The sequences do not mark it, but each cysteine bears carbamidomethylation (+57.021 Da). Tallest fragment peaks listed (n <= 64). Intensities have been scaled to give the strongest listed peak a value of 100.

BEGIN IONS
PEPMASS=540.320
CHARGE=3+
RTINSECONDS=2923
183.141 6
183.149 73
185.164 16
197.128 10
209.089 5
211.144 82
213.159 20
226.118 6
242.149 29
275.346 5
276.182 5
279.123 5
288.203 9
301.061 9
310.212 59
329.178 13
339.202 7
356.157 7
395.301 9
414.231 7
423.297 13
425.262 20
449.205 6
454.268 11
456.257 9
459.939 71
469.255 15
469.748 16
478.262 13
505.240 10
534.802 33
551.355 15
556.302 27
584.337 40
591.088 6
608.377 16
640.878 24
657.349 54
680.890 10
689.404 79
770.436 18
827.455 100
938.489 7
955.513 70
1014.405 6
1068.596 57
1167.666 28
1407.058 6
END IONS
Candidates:
1) AGLPLVLQGLTMHIR [0.99]
Mods: none; Calculated monoisotopic mass: 1617.9389 Da; Share of listed intensity explained: 90%; Bonds covered: 11 of 14; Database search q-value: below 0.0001
Peak annotations: {"183.149": "internal-LP-28", "185.164": "internal-LV-28", "211.144": "internal-LP", "213.159": "internal-LV", "242.149": "b(3)", "288.203": "y(2)", "310.212": "internal-PLV", "329.178": "y(5)^2", "339.202": "b(4)", "414.231": "y(7)^2", "423.297": "internal-LPLV", "425.262": "y(3)", "459.939": "y(12)^3", "469.255": "y(8)-18^2", "469.748": "y(8)-17^2", "478.262": "y(8)^2", "534.802": "y(9)^2", "551.355": "b(6)", "556.302": "y(4)", "584.337": "y(10)^2", "608.377": "internal-PLVLQG", "640.878": "y(11)^2", "657.349": "y(5)", "680.890": "y(12)-17^2", "689.404": "y(12)^2", "770.436": "y(6)", "827.455": "y(7)", "938.489": "y(8)-17", "955.513": "y(8)", "1068.596": "y(9)", "1167.666": "y(10)"}

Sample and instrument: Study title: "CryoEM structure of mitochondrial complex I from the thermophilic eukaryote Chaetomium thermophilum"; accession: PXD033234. Derived from Thermochaetoides thermophila. Experimental condition: material: purified mitochondrial complex I. enzyme=trypsin. Spectra from Orbitrap Fusion Lumos, fragmentation method HCD.